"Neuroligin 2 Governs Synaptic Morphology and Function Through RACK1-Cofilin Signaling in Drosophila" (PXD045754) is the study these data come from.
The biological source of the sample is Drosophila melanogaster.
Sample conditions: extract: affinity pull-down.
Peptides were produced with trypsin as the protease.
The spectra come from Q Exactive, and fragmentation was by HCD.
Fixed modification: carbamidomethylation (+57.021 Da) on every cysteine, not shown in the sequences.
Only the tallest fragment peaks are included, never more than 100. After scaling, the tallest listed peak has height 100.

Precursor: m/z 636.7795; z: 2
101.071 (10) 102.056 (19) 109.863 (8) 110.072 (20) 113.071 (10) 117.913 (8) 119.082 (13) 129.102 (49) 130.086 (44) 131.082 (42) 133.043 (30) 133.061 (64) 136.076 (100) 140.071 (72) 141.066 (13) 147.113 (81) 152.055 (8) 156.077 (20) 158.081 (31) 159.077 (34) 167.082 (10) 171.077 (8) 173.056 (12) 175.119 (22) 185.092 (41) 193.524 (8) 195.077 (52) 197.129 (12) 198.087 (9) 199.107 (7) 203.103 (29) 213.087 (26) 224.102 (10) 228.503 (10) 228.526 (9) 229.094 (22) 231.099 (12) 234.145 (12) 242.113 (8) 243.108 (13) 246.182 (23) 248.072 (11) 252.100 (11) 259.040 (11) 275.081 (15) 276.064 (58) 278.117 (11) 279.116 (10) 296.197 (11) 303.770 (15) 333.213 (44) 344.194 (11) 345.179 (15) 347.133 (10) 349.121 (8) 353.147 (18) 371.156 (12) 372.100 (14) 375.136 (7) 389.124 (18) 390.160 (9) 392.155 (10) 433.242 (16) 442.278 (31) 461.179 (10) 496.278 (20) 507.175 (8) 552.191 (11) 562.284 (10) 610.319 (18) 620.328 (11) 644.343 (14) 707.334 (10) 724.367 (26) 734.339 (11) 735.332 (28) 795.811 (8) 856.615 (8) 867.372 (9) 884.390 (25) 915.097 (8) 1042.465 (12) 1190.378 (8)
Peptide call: ETGTCNNYSVK (confident)
Modified residues: only the fixed ones | Elemental formula: C51H81N15O21S | Calculated mass: 1271.5452 Da | Mass error: -0.6 ppm | Share of listed intensity explained: 38% | Taxon: Drosophila melanogaster | Residues the ladder does not order: E1-T2, G3-T4
Assigned peaks: 102.056 a1+, 129.102 y1-H2O+, 130.086 y1-NH3+, 133.043 C(cam) immonium, 136.076 Y immonium, 147.113 y1+, 203.103 a2+, 213.087 b2-H2O+, 231.099 b2+, 246.182 y2+, 333.213 y3+, 371.156 b4-H2O+, 389.124 CNN internal, 392.155 NNY internal, 496.278 y4+, 552.191 CNNY internal, 610.319 y5+, 707.334 y6-NH3+, 724.367 y6+, 867.372 y7-NH3+, 884.390 y7+, 1042.465 y9+